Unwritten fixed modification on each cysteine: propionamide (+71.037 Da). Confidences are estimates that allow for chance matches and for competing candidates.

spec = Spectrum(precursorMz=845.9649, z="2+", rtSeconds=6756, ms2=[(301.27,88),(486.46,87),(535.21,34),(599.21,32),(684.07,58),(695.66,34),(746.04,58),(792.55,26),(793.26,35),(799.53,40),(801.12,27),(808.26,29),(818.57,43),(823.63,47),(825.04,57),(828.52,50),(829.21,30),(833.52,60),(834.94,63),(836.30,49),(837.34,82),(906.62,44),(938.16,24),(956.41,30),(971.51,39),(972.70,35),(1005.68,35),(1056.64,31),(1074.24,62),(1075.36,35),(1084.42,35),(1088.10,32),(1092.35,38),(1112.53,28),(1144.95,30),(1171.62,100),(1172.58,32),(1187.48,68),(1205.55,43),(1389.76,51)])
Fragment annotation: 1171.62: y11; 301.27: y3; 486.46: y9++ or y5; 746.04: y14++; 1389.76: y13; 1205.55: b11; 971.51: y9; 1092.35: b10; 1084.42: y10; 1172.58: y11 isotope; 599.21: y6
Interpretation: SITSMSIMQLIGKPGK (prob. 0.99)
Elemental formula: C73H131N19O22S2
Calculated mass: 1689.9157 Da
Mass error: -0.3 ppm
Share of listed intensity explained: 33%
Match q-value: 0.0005
Source protein: ABC transporter ATP-binding protein (CPZ25_008135, A0A4P9C720)
Position in protein: 47-62
Taxon: Eubacterium maltosivorans
Measured neutral mass: 1689.915 Da

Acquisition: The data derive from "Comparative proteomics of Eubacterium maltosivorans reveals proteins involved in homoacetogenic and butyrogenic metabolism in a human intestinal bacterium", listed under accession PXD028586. Biological source: Eubacterium maltosivorans. Recorded for this sample: material: cells; time: late exponential phase. Proteins were cut into peptides with trypsin. Instrument and fragmentation method: LTQ Orbitrap, CID. Expect fragment mass errors of up to 0.5 m/z.